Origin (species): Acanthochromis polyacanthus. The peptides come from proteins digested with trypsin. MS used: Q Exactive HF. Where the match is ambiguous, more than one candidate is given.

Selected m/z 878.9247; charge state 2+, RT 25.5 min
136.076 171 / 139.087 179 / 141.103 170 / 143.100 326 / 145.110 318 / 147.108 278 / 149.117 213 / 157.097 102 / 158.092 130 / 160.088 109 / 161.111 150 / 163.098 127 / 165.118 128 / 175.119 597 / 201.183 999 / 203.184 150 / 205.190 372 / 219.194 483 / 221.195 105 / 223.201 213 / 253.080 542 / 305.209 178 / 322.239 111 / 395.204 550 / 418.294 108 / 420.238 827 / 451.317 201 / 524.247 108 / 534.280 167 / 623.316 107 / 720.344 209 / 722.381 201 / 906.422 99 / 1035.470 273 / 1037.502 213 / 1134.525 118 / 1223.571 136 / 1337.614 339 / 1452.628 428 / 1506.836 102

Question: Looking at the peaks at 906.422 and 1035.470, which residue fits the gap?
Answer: That is a gap of 129.048, so it matches glutamate (E) (residue mass 129.043).

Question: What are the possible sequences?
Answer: [+304.2054]-DNGEWEVVEGYR
Match confidence: very high, 99%
Lower-ranked matches: none

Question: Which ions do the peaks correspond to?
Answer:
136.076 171 imm Y / 139.087 179 none / 141.103 170 none / 143.100 326 none / 145.110 318 none / 147.108 278 none / 149.117 213 none / 157.097 102 none / 158.092 130 y1-NH3 / 160.088 109 none / 161.111 150 none / 163.098 127 none / 165.118 128 none / 175.119 597 y1 / 201.183 999 none / 203.184 150 none / 205.190 372 none / 219.194 483 none / 221.195 105 none / 223.201 213 none / 253.080 542 none / 305.209 178 none / 322.239 111 none / 395.204 550 y3 / 418.294 108 none / 420.238 827 b1 / 451.317 201 none / 524.247 108 y4 / 534.280 167 b2 / 623.316 107 y5 / 720.344 209 b4 / 722.381 201 y6 / 906.422 99 b5 / 1035.470 273 b6 / 1037.502 213 y8 / 1134.525 118 b7 / 1223.571 136 y10 / 1337.614 339 y11 / 1452.628 428 none / 1506.836 102 none

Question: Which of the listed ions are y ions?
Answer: y1, y3, y4, y5, y6, y8, y10 and y11.

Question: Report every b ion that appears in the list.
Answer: b1, b2, b4, b5, b6 and b7.

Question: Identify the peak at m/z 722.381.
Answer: m/z 722.381 is due to y6, that is, the last 6 residues (VVEGYR), charge 1+.